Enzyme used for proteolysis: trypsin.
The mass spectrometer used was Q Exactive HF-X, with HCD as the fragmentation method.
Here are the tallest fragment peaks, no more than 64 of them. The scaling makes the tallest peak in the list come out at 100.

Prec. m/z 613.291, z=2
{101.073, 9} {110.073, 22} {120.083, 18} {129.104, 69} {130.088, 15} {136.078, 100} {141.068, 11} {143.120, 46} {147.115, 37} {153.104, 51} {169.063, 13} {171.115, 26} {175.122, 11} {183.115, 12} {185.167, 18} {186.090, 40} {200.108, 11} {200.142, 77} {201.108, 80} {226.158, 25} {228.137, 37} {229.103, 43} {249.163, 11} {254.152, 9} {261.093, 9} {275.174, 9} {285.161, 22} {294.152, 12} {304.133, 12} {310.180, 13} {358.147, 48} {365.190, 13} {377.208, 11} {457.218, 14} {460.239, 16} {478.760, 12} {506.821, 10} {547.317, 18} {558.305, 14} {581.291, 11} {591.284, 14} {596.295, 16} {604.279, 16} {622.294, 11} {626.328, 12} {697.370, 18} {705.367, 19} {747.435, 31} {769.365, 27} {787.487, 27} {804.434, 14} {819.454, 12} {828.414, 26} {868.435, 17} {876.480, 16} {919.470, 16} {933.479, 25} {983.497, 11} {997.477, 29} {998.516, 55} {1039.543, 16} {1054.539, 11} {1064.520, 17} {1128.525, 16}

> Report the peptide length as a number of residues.
The peptide is 10 residues long.

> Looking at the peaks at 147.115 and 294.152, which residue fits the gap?
A residue mass of 147.035, that of methionine (M) with oxidation, matches the observed gap of 147.037.

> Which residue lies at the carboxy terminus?
Lysine, K.

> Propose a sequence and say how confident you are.
PMEVFEQAM[Oxidation]K
Conf.: 0.99
Alternative assignments: nothing close

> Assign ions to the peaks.
mz,ion
101.073,imm(Q)
120.083,imm(F)
129.104,y1-H2O
130.088,y1-NH3
147.115,y1
201.108,a2
229.103,b2
294.152,y2
358.147,b3
365.190,y3
457.218,b4
581.291,p-CH4SO(2+)
622.294,y5
705.367,y6-CH4SO
769.365,y6
804.434,y7-CH4SO
868.435,y7
933.479,y8-CH4SO
997.477,y8
1064.520,y9-CH4SO
1128.525,y9

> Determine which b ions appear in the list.
b2, b3 and b4.

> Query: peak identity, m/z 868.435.
Ion y7 is the peak at m/z 868.435: the last 7 residues (VFEQAMK), charge 1+.

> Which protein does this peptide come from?
Small ribosomal subunit protein uS7 (rpsG, A0A2R7ZTN1, Carnobacterium divergens), residues 58 to 67; the same sequence is also encoded elsewhere (other genes: 1).